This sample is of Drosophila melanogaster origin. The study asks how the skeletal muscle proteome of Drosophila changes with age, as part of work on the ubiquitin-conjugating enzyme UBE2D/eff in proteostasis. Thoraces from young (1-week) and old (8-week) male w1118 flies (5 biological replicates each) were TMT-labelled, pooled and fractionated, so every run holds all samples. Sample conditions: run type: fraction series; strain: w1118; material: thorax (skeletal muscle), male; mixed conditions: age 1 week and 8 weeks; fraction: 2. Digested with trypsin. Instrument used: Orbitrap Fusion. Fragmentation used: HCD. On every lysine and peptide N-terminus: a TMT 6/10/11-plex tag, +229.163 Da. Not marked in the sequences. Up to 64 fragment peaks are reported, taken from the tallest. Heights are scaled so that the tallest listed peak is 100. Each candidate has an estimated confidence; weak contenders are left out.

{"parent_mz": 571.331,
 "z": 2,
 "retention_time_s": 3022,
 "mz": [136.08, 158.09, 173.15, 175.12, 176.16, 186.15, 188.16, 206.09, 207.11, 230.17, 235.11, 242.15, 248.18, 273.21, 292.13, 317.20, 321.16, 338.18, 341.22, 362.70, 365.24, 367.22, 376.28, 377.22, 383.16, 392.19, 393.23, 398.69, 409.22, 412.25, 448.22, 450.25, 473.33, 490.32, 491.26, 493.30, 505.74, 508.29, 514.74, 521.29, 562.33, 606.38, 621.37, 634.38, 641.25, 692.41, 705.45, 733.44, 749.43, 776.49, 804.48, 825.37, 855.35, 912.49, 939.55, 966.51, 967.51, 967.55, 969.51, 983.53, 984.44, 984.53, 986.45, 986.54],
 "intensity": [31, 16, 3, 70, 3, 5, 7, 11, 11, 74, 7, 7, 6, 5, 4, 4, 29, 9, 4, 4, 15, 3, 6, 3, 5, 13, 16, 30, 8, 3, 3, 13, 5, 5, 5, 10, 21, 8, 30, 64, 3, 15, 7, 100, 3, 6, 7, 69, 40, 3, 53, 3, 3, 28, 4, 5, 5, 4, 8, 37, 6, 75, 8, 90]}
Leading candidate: YGAIVAYR
ID confidence: firm
Next best: none found
Modified residues: only the fixed ones | Formula: C51[13C]4H85N12[15N]O13 | Matched intensity: 62% | Bonds covered: 7 of 7 | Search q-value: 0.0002 | Source protein: Elongation factor Ts, mitochondrial (mEFTs, Q9VJC7) | Protein positions: 215-222 | Species: Drosophila melanogaster | Measured neutral mass: 1140.647 Da | Order not fixed by the main ion series: none
Peak labels:
136.08,immonium Y
158.09,y1-NH3
175.12,y1
207.11,int AY-CO
230.17,whole tag
235.11,int AY
242.15,int GAI
321.16,y2-NH3
338.18,y2
341.22,int GAIV
365.24,a1
392.19,y3-NH3
393.23,b1
409.22,y3
450.25,b2
491.26,y4-NH3
493.30,a3
508.29,y4
521.29,b3
562.33,p-H2O++
606.38,a4
621.37,y5
634.38,b4
692.41,y6
705.45,a5
733.44,b5
749.43,y7
776.49,a6
804.48,b6
939.55,a7
967.55,b7